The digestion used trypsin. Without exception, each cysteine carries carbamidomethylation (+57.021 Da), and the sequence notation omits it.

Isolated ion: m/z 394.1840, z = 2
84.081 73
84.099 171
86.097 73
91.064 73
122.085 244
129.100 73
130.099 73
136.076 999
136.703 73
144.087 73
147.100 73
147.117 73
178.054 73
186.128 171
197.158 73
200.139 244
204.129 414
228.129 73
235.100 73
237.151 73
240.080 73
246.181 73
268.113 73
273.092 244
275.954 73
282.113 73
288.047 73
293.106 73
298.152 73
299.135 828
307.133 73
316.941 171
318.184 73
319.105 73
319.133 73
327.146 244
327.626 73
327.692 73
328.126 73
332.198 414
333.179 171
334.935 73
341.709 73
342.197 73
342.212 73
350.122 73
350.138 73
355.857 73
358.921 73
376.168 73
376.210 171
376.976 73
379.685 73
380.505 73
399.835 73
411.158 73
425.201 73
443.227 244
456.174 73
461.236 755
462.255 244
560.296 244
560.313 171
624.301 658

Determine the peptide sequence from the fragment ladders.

The precursor at m/z 394.1840, charge 2+, has a neutral mass of 786.353 Da.

For the y series, read from the C-terminus and start from water plus a proton (19.018):
y1 147.117: +128.099 = K
y2 204.129: +57.012 = G
y ion 332.198: +128.069 = possibly Q, or A + G (order not shown)
y ion 461.236: +129.038 = E
y ion 624.301: +163.065 = Y
Last y ion to MH+: 163.06 = Y

b ladder, read from the N-terminal end, beginning with a proton (1.007):
b2 327.146: +326.139 = a gap consistent with Y + Y
b3 456.174: +129.028 = E

From these steps alone: YYE(128.069 Da)GK.

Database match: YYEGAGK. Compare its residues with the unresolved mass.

- GA: calculated 128.059, observed 128.069
Calculated mass 786.355 Da; observed 786.353 Da.

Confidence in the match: 0.98
Fragment assignments: {"imm. K-NH3": 84.08, "y1-H2O": 129.10, "imm. Y": 136.08, "y1": 147.12, "y2-H2O": 186.13, "y2": 204.13, "a2": 299.14, "b2": 327.15, "y4": 332.20, "int(YEG)": 350.14, "y5-H2O": 443.23, "b3": 456.17, "y5": 461.24, "y6": 624.30}